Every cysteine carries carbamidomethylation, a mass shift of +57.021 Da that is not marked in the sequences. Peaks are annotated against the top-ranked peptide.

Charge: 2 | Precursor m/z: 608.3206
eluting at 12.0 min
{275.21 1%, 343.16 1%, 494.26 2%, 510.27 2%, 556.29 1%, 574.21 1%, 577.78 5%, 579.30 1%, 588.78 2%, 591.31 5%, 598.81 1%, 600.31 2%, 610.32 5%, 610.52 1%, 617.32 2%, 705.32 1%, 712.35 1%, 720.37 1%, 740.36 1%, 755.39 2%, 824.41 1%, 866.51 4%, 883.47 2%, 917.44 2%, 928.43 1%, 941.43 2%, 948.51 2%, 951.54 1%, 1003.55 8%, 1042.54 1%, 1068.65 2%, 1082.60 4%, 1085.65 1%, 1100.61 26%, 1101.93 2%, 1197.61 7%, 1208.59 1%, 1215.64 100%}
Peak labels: y_2 (275.21); y_7 (866.51); y_8 (1003.55); y_9 (1100.61); b_8 (941.43); y_9-H2O (1082.60); precursor (1215.64)
Call: DPHTEFTLKK
Match confidence: fairly high
Modified residues: none | Chemical formula: C55H86N14O17 | Calculated monoisotopic mass: 1214.6295 Da | Share of listed intensity explained: 70% | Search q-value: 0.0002 | From protein: Collagen alpha-1(XII) chain (COL12A1, Q99715) | Protein positions: 487-496 | Order not fixed by the main ion series: T4-L8

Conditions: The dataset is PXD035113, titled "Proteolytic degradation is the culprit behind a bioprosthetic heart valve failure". Species sampled: Homo sapiens. The digestion used trypsin. What were the spectra measured on? maXis.